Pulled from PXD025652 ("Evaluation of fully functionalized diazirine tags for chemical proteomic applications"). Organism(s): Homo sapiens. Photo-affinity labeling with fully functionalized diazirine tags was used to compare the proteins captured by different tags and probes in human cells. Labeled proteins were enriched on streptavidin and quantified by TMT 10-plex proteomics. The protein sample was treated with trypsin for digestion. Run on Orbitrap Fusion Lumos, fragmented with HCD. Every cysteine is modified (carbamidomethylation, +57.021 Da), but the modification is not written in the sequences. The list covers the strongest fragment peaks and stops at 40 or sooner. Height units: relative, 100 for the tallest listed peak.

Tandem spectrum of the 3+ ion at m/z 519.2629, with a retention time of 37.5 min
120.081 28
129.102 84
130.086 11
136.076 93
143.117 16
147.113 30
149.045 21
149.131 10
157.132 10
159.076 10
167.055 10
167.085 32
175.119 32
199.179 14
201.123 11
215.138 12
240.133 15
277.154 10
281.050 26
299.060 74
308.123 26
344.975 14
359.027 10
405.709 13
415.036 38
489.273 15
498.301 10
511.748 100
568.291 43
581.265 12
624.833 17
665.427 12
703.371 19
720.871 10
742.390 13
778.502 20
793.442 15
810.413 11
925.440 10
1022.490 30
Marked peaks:
m/z 175.119: y1
m/z 581.265: y5
m/z 810.413: y7
m/z 405.709: y7(2+)
m/z 925.440: y8
m/z 1022.490: y9
m/z 511.748: y9(2+)
m/z 568.291: y10(2+)
m/z 624.833: y11(2+)
m/z 308.123: b3
m/z 136.076: imm Y
Putative peptide: SGYLLPDTKAYGDR [99%]
Elemental formula: C69H106N18O23
Error: -0.6 ppm
Share of listed intensity explained: 39%
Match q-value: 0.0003
Protein's organism: Homo sapiens
Observed mass: 1554.767 Da
Stretches of unproven order: S1-Y3, T8-K9, A10-D13